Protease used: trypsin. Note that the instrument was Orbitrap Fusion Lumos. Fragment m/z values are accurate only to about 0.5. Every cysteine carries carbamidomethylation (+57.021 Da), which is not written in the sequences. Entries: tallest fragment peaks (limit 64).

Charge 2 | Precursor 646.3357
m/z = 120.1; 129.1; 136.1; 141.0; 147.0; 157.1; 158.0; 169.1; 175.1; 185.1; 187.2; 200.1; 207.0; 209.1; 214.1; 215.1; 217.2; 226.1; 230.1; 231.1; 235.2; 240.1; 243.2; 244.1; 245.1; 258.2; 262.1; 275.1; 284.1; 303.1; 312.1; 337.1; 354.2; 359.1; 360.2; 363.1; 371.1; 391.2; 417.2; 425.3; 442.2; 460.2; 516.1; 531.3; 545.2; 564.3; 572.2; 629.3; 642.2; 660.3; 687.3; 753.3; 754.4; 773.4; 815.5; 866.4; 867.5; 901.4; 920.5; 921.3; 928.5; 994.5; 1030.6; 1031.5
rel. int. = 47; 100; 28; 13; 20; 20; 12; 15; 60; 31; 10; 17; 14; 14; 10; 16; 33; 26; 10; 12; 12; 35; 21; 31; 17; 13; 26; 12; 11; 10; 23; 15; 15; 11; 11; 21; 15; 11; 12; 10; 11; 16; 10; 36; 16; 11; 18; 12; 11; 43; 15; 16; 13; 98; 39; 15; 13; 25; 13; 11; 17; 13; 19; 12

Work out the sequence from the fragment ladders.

With m/z 646.3357 and charge 2+, the precursor has a neutral mass of 1290.657 Da.

Series: y; read from: C-terminus; start: water plus a proton (19.018):
y1 175.1: +156.1 = R
y3 417.2: +242.1 = a gap consistent with E + L/I, or K/Q + N
y4 531.3: +114.1 = N
y5 660.3: +129.0 = E
y6 773.4: +113.1 = L/I
y7 901.4: +128.0 = K/Q
y8 1030.6: +129.2 = E
Going from the last y ion to the whole peptide (MH+): 261.1 = a gap consistent with C(+57.02) + T, or F + N, or M(+15.99) + N

With a proton (1.007) as the starting point, the b ladder from the N-terminus reads:
b2 262.1: +261.1 = a gap consistent with C(+57.02) + T, or F + N, or M(+15.99) + N
b3 391.2: +129.1 = E

Partial sequence: <261.1>E(K/Q)LEN<242.1>R. I and L are not distinguished.

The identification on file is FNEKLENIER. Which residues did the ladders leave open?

- FN: calculated 261.111, observed 261.1
- IE: calculated 242.127, observed 242.1
Peptide mass: 1290.657 Da (calculated).

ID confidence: 0.99
Assignments:
m/z 175.1: y1
m/z 417.2: y3
m/z 531.3: y4
m/z 660.3: y5
m/z 773.4: y6
m/z 901.4: y7
m/z 1030.6: y8
m/z 262.1: b2
m/z 391.2: b3
m/z 157.1: y1-H2O
m/z 244.1: b2-H2O
m/z 363.1: a3
m/z 1031.5: y8 isotope